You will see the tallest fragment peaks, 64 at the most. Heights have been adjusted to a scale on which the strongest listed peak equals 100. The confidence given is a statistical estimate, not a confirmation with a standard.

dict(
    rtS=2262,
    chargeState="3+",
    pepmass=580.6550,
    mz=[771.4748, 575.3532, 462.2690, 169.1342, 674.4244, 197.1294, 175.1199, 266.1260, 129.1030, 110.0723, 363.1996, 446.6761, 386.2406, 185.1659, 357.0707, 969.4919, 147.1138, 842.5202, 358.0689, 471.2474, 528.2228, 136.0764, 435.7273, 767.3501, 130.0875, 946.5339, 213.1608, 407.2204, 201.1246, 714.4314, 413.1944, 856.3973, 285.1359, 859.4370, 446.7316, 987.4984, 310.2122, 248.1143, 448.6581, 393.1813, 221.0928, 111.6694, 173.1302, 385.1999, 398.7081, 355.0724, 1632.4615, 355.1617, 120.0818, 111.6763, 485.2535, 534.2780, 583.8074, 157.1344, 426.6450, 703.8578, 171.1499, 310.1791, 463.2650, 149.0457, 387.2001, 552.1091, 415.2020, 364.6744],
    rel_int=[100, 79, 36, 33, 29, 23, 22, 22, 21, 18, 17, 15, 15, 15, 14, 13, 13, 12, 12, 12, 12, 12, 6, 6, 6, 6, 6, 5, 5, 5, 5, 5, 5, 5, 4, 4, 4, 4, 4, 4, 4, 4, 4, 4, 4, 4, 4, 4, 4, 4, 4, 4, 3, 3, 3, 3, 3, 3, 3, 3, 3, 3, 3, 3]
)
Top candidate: (carb)-GHFDKEIVPVLVSTR
Probability correct: 90%
PTMs: carbamylation on the N-terminus
Chemical formula: C78H126N22O23
Calculated mass: 1738.9366 Da
Precursor mass error: +3.8 ppm
Precursor neutral mass: 1738.943 Da
Residues whose order the peaks leave open: G1-V8, S13-T14
Annotation: [(110.0723, "immonium H"), (120.0818, "immonium F"), (169.1342, "internal-VP-CO"), (175.1199, "y1"), (185.1659, "internal-IV-CO"), (197.1294, "internal-VP"), (213.1608, "internal-IV"), (285.1359, "internal-HF"), (310.2122, "internal-IVP"), (363.1996, "y3"), (386.2406, "y7++"), (462.2690, "y4"), (575.3532, "y5"), (674.4244, "y6"), (771.4748, "y7"), (969.4919, "b8")]

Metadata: Sample origin: Homo sapiens. The technique used to fragment the peptides was HCD.